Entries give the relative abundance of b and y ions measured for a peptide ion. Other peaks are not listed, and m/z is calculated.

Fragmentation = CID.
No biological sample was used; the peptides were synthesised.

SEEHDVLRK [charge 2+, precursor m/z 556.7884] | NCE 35
> 217.082 150 "b2";
> 303.214 117 "y2";
> 315.700 17 "y5 2+";
> 346.124 67 "b3";
> 384.230 966 "y6 2+";
> 416.298 300 "y3";
> 448.751 999 "y7 2+";
> 483.183 932 "b4";
> 513.272 117 "y8 2+";
> 515.366 699 "y4";
> 598.210 533 "b5";
> 630.393 666 "y5";
> 697.279 183 "b6";
> 767.452 416 "y6";
> 810.363 150 "b7";
> 896.495 166 "y7";
> 966.464 166 "b8"

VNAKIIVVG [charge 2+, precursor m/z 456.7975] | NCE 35
> 175.108 180 "y2";
> 214.119 50 "b2";
> 274.176 40 "y3";
> 285.156 20 "b3";
> 314.723 30 "y6 2+";
> 369.747 180 "b7 2+";
> 387.260 20 "y4";
> 413.251 30 "b4";
> 419.281 999 "b8 2+";
> 526.335 30 "b5";
> 628.439 30 "y6";
> 639.419 100 "b6";
> 699.476 100 "y7";
> 738.487 749 "b7";
> 813.519 10 "y8"

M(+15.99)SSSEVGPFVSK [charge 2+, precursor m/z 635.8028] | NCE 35
> 234.145 440 "y2";
> 235.075 390 "b2";
> 322.107 90 "b3";
> 333.213 250 "y3";
> 409.139 50 "b4";
> 475.253 10 "y9 2+";
> 480.282 80 "y4";
> 518.769 30 "y10 2+";
> 538.181 350 "b5";
> 577.334 460 "y5";
> 694.271 160 "b7";
> 733.424 999 "y7";
> 791.324 10 "b8";
> 862.467 350 "y8";
> 938.392 140 "b9";
> 949.499 729 "y9";
> 1036.531 599 "y10";
> 1037.461 939 "b10";
> 1123.563 80 "y11";
> 1124.493 100 "b11"

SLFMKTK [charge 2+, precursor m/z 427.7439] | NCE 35
> 147.113 10 "y1";
> 201.123 210 "b2";
> 248.160 30 "y2";
> 327.686 270 "y5 2+";
> 348.192 60 "b3";
> 376.255 50 "y3";
> 384.228 50 "y6 2+";
> 479.232 20 "b4";
> 507.296 220 "y4";
> 654.364 999 "y5";
> 708.375 30 "b6"

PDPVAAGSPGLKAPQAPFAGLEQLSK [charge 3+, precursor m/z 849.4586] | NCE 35
> 302.669 13 "y5 2+";
> 310.140 39 "b3";
> 347.229 13 "y3";
> 359.211 26 "y6 2+";
> 409.208 91 "b4";
> 423.240 26 "y8 2+";
> 475.287 52 "y4";
> 480.245 130 "b5";
> 496.774 52 "y9 2+";
> 545.301 246 "y10 2+";
> 551.282 195 "b6";
> 580.819 52 "y11 2+";
> 581.317 65 "b13 2+";
> 604.330 65 "y5";
> 608.304 104 "b7";
> 629.843 52 "b14 2+";
> 693.375 441 "y13 2+";
> 695.336 195 "b8";
> 717.414 78 "y6";
> 728.893 117 "y14 2+";
> 729.391 234 "b16 2+";
> 774.436 208 "y7";
> 792.389 182 "b9";
> 877.994 104 "y17 2+";
> 886.970 65 "b19 2+";
> 915.481 52 "b20 2+";
> 926.520 908 "y18 2+";
> 962.494 91 "b11";
> 970.036 298 "y19 2+";
> 972.023 91 "b21 2+";
> 992.541 91 "y9";
> 998.547 999 "y20 2+";
> 1034.065 830 "y21 2+";
> 1036.544 65 "b22 2+";
> 1069.584 791 "y22 2+";
> 1089.594 545 "y10";
> 1090.589 415 "b12";
> 1100.573 65 "b23 2+";
> 1119.118 104 "y23 2+";
> 1157.115 104 "b24 2+";
> 1160.631 156 "y11";
> 1161.626 234 "b13";
> 1167.644 701 "y24 2+";
> 1200.632 65 "b25 2+";
> 1225.158 39 "y25 2+";
> 1258.679 26 "b14";
> 1288.690 13 "y12";
> 1385.742 156 "y13";
> 1386.738 130 "b15";
> 1456.779 39 "y14";
> 1457.775 91 "b16"

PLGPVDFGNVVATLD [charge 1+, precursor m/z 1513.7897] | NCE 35
> 464.287 170 "b5";
> 518.282 23 "y5";
> 579.314 420 "b6";
> 726.382 238 "b7";
> 783.404 159 "b8";
> 897.446 227 "b9";
> 935.483 193 "y9";
> 996.515 999 "b10";
> 1050.510 114 "y10";
> 1095.583 954 "b11";
> 1149.579 216 "y11";
> 1166.620 693 "b12";
> 1246.631 159 "y12";
> 1267.668 500 "b13";
> 1303.653 454 "y13";
> 1380.752 704 "b14";
> 1416.737 57 "y14"

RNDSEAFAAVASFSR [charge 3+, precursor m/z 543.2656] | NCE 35
> 175.119 20 "y1";
> 262.151 60 "y2";
> 333.682 20 "y6 2+";
> 369.201 20 "y7 2+";
> 404.719 20 "y8 2+";
> 409.219 190 "y3";
> 410.683 70 "b7 2+";
> 446.201 150 "b8 2+";
> 473.210 20 "b4";
> 478.253 50 "y9 2+";
> 481.720 420 "b9 2+";
> 496.251 320 "y4";
> 513.772 20 "y10 2+";
> 531.254 310 "b10 2+";
> 567.289 999 "y5";
> 602.253 40 "b5";
> 610.289 250 "b12 2+";
> 666.357 100 "y6";
> 673.290 40 "b6";
> 679.323 10 "y13 2+";
> 683.823 40 "b13 2+";
> 727.339 120 "b14 2+";
> 737.394 70 "y7";
> 808.431 20 "y8";
> 820.358 30 "b7";
> 891.396 30 "b8";
> 962.433 70 "b9"